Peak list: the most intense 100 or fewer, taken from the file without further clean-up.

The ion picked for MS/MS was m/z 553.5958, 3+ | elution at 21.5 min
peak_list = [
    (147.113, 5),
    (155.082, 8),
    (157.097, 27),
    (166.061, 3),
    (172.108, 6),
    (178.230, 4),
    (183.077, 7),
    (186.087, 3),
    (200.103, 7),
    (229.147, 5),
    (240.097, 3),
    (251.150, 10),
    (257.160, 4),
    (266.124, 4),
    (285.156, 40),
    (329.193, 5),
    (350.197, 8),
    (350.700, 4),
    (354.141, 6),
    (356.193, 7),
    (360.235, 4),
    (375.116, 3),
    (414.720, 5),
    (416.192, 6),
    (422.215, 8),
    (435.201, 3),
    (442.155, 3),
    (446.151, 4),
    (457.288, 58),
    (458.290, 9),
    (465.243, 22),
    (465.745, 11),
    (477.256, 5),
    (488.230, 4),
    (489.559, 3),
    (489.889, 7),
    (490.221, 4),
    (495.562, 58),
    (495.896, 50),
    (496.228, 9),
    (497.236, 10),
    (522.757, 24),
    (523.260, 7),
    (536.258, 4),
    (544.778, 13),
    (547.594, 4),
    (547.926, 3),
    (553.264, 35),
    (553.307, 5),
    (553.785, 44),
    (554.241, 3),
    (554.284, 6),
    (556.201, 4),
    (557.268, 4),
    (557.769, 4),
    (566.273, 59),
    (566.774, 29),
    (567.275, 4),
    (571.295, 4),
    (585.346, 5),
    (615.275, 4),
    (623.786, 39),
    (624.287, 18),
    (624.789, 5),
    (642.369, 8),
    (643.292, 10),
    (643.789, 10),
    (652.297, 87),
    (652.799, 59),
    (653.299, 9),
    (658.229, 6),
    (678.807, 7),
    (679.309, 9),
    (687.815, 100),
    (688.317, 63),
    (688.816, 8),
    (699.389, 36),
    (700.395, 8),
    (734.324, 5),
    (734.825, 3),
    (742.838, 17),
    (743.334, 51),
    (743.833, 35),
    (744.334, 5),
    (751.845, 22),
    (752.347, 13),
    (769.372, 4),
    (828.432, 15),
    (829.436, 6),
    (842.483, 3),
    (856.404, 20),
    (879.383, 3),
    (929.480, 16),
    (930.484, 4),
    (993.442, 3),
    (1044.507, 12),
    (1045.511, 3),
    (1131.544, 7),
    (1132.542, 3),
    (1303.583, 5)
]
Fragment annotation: 687.815 is y14++, 652.297 is y13++, 688.317 is y14++ isotope, 652.799 is y13++ isotope, 566.273 is y11++, 457.288 is y4, 743.334 is y15-NH3++, 285.156 is b3, 623.786 is y12++, 699.389 is y7, 743.833 is y15-NH3++ isotope, 566.774 is y11++ isotope, 157.097 is b2, 522.757 is y10++, 465.243 is y9++, 751.845 is y15++, 624.287 is y12++ isotope, 742.838 is y15-H2O++, 929.480 is y9, 828.432 is y8, 752.347 is y15++ isotope, 1044.507 is y10, 465.745 is y9++ isotope, 643.789 is y13-NH3++, 643.292 is y13-H2O++, 653.299 is y13++ 2nd isotope, 458.290 is y4 isotope, 679.309 is y14-H2O++ isotope, 350.197 is y7++, 642.369 is y6, 700.395 is y7 isotope, 688.816 is y14++ 2nd isotope, 155.082 is int. PG, 200.103 is int. QA, 523.260 is y10++ isotope, 678.807 is y14-H2O++, 1131.544 is y11, 356.193 is b4, 172.108 is y3-NH3++, 829.436 is y8 isotope, 229.147 is y4++, 414.720 is y8++, 147.113 is y1, 744.334 is y15-NH3++ 2nd isotope, 585.346 is y5, 1303.583 is y13, 624.789 is y12++ 2nd isotope, 257.160 is a3, 557.268 is y11-H2O++, 930.484 is y9 isotope, 615.275 is b7, 547.594 is precursor-H2O+++, 350.700 is y7++ isotope, 360.235 is y3, 557.769 is y11-H2O++ isotope, 567.275 is y11++ 2nd isotope, 1045.511 is y10 isotope, 186.087 is int. GQ, 1132.542 is y11 isotope, 375.116 is int. GN[Deamidated]SD, 547.926 is precursor-H2O+++ isotope
Peptide matches:
1) GVQAGN[Deamidated]SDTEGGQPGRK | secure, 99%
Mods: deamidation on N6; Calculated monoisotopic mass: 1657.7656 Da; Matched intensity: 74%; Cleavages seen: 14 of 16; Neutral mass: 1657.766 Da; Order not shown by the fragments: G1-V2, G15-R16

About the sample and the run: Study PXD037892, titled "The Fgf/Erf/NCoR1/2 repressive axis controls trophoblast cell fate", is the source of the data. Taxon: Mus musculus. Recorded for this sample: strain: TSGFP trophoblast stem cell line; material: trophoblast stem cells; genotype: Tbl1x-3xFlag overexpression; treatment: PD0325901; dose: 3 µM; extract: anti-FLAG co-immunoprecipitation of nuclear extract, on-bead digest; method: Orbitrap Fusion Lumos. Enzyme used for proteolysis: trypsin. Fragmentation technique: HCD.